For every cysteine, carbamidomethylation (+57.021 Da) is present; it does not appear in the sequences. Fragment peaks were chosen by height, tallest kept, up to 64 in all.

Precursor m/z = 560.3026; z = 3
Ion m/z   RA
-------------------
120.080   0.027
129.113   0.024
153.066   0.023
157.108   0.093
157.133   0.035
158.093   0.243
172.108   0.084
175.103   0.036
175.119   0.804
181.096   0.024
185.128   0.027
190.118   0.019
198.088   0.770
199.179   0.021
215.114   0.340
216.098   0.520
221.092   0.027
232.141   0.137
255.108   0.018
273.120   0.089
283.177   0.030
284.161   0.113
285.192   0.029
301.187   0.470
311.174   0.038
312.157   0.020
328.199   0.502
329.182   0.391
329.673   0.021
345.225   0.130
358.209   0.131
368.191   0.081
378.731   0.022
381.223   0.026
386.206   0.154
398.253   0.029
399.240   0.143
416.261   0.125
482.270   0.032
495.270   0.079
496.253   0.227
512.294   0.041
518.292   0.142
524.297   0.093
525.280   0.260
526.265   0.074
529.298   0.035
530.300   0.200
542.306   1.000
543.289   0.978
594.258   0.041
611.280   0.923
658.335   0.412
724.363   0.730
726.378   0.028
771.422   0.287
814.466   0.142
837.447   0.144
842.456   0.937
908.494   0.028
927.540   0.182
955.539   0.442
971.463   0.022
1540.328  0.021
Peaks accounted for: 175.119: y1 +R | 496.253: y4 +GTY | 611.280: y5 +N[+0.9840] | 724.363: y6 +I | 837.447: y7 +I | 908.494: y8 +A | 398.253: b3 +RQL | 529.298: b4 +M | 658.335: b5 +E | 329.673: b5^2 | 771.422: b6 +L | 842.456: b7 +A | 955.539: b8 +I | 157.108: y1-18 | 158.093: y1-17 | 594.258: y5-17 | 381.223: b3-17 | 129.113: a1 | 814.466: a7 | 927.540: a8 | 157.133: int. LA-28 | 185.128: int. LA
Candidate peptides: {"RQLMELAIIN[+0.9840]GTYR": "almost certain"}
Mods: deamidation on N10
Molecular formula: C73H123N21O22S
Calculated monoisotopic mass: 1677.8872 Da
Share of listed intensity explained: 44%
Neutral mass: 1677.886 Da
Stretches of unproven order: R1-L3, G11-Y13

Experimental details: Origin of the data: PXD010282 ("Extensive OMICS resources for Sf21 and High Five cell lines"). Species in the dataset: Spodoptera frugiperda and Trichoplusia ni. Experimental condition: strain: High Five; material: cells; extract: tryptic peptides, high pH reversed-phase prefractionated; method: MaxQuant Andromeda peak list, HCD FTMS. The digestion used trypsin. Multiply charged fragments may be listed at their singly charged m/z, since the data were charge-deconvoluted.